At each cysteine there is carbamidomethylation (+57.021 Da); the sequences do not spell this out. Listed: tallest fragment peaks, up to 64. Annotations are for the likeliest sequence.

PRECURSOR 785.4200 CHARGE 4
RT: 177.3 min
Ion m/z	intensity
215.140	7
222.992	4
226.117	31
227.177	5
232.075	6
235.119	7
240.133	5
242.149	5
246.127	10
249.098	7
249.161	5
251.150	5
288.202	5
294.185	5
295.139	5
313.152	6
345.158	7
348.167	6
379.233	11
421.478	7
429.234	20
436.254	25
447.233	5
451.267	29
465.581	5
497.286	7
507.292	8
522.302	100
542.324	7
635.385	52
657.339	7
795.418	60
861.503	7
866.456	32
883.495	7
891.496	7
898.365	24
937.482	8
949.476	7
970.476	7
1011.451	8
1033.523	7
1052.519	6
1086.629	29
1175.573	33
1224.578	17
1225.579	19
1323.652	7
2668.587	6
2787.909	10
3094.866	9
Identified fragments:
ion	m/z
y2+ +IR	288.202
y3+ +Y	451.267
y4+ +A	522.302
y5+ +I	635.385
y6+ +C	795.418
y7+ +A	866.456
y8+ +A	937.482
y9+ +D	1052.519
y11+ +GD	1224.578
y12+ +V	1323.652
b8+	891.496
b3-NH3+	313.152
internal-TI	215.140
internal-II	227.177
internal-AC	232.075
internal-PH	235.119
internal-IH	251.150
internal-ACI	345.158
y11+ isotope	1225.579
Peptide call: SNKPIHTIILN[Deamidated]PHVHLVGDDAACIAYIR
Assignment confidence: 0.50
Could also be: SNKPIHTIILNPHVHLVGDDAACIAYIR selected as M+1 (prob. 0.30); SN[Deamidated]KPIHTIILNPHVHLVGDDAACIAYIR (prob. 0.10)
Source protein: Calcium/calmodulin-dependent protein kinase type II subunit delta (CAMK2D, Q13557); Location: 406-433; Observed mass: 3137.651 Da

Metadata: The sample is from Homo sapiens. Recorded for this sample: material: eutopic endometrial stromal cells; clinical group: control (no endometriosis); method: SILAC spike-in standard, Q Exactive LC-MS/MS. Enzyme: trypsin. Peptide fragmentation: HCD.